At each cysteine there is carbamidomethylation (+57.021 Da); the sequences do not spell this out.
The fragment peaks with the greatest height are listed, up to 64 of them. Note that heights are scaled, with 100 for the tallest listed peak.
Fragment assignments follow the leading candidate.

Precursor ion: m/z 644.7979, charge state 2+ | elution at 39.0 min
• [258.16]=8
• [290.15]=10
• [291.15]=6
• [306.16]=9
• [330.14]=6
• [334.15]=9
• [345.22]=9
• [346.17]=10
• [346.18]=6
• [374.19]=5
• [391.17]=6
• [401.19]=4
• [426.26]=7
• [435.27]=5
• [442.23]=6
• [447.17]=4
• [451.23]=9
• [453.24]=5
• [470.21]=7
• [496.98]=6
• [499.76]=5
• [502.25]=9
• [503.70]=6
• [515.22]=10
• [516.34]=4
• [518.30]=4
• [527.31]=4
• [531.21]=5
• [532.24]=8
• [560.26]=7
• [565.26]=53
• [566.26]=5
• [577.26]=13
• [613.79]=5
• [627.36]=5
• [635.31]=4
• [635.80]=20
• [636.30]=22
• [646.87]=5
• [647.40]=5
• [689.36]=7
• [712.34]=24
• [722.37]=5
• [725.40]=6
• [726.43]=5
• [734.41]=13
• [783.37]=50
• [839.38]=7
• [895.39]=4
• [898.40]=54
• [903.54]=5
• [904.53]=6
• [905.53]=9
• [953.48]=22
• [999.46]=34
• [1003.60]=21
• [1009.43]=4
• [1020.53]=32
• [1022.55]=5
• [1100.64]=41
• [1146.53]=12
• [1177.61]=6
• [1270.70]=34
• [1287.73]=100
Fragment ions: b3 (290.15), y3 (451.23), y4 (565.26), b6 (577.26), p-H2O^2 (635.80), p-NH3^2 (636.30), y5 (712.34), y6 (783.37), y7 (898.40), y8 (999.46), y9 (1146.53)
Best match: AAFTDAFNFER
Match confidence: near certain
Chemical formula: C59H81N15O18
Calculated mass: 1287.5884 Da
Precursor error: -5.5 ppm
Explained intensity: 36%
From protein: Uncharacterized protein CC_0911 (CC_0911, P33976)
Protein positions: 230-240
Measured neutral mass: 1287.581 Da

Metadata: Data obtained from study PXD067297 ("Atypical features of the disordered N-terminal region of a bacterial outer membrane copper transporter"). Sample from Caulobacter vibrioides NA1000. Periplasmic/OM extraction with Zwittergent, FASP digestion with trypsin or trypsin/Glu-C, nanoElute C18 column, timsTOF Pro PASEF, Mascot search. Sample details: strain: NA1000; medium: PYE. Digest: trypsin. The instrument used was timsTOF Pro.